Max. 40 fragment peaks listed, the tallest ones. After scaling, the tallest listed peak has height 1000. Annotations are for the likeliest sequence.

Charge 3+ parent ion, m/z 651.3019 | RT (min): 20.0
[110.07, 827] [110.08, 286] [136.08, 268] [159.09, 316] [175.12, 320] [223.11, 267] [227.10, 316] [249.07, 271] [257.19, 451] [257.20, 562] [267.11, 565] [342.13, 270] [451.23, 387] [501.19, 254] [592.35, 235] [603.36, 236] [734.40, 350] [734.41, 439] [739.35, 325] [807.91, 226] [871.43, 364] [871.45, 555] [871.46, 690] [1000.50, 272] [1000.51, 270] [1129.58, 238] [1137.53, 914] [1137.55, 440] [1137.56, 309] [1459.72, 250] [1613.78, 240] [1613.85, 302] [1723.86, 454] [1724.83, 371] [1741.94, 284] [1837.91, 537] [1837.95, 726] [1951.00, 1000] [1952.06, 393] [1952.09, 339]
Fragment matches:
m/z 249.07: y2
m/z 739.35: b13(2+)
m/z 223.11: b4-H2O(2+)
m/z 1129.58: b10-H2O
m/z 1459.72: b13-H2O
m/z 110.07: immonium H
m/z 136.08: immonium Y
m/z 159.09: immonium W
Likeliest peptide: NPNHIHIYSASWGPEDD (prob. 60%)

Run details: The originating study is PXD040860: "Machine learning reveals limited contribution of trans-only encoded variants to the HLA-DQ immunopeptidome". organism=Homo sapiens. Recorded for this sample: run type: fraction series; strain: IHW09100; material: HLA-homozygous B lymphoblastoid cells; medium: RPMI with 15% fetal bovine serum and sodium pyruvate; extract: HLA-DQ-bound peptides (SPVL3 antibody affinity eluate); fraction: RP-HPLC fraction 21. Measurement was carried out with no protease digestion. Recorded on TripleTOF 5600.